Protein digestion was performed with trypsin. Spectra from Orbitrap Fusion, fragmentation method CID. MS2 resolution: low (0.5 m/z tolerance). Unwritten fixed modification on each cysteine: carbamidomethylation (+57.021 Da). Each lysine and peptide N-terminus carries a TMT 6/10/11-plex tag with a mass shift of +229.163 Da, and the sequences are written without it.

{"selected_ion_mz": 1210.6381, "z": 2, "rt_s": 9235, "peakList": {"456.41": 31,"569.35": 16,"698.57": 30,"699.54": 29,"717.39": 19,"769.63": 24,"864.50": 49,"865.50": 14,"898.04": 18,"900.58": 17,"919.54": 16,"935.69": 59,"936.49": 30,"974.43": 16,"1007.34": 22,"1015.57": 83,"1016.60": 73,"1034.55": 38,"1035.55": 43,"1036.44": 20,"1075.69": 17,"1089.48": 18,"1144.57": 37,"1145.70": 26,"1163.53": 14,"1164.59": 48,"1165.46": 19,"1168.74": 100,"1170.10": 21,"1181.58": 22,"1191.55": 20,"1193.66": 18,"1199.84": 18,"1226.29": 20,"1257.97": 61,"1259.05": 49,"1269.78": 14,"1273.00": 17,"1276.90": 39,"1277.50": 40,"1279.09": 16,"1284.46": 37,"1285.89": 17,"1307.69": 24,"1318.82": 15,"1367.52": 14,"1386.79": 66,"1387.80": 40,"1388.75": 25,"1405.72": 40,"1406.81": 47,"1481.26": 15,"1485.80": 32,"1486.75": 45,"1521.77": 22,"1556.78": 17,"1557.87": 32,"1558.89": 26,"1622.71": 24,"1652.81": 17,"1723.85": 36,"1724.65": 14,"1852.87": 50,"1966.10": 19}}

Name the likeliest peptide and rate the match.
1. LLLEAMDELEVAFNNTNVR, secure, 99%

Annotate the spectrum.
1015.57 [b7]; 1386.79 [b10]; 935.69 [y8]; 864.50 [y7]; 1405.72 [y12]; 1387.80 [b10 iso1]; 1276.90 [y11]; 1034.55 [y9]; 1144.57 [b8]; 1485.80 [b11]; 456.41 [b2]; 936.49 [y8 iso1]; 698.57 [b4]; 1145.70 [b8 iso1]; 769.63 [b5]; 717.39 [y6]; 900.58 [b6]; 1556.78 [b12]; 569.35 [b3]; 865.50 [y7 iso1]; 1163.53 [y10]

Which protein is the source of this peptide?
Acetyl-CoA carboxylase 1 (ACACA, Q13085), residues 1449 to 1467.

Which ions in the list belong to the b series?
b2, b3, b4, b5, b6, b7, b8, b10, b11 and b12.

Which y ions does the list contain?
y6, y7, y8, y9, y10, y11 and y12.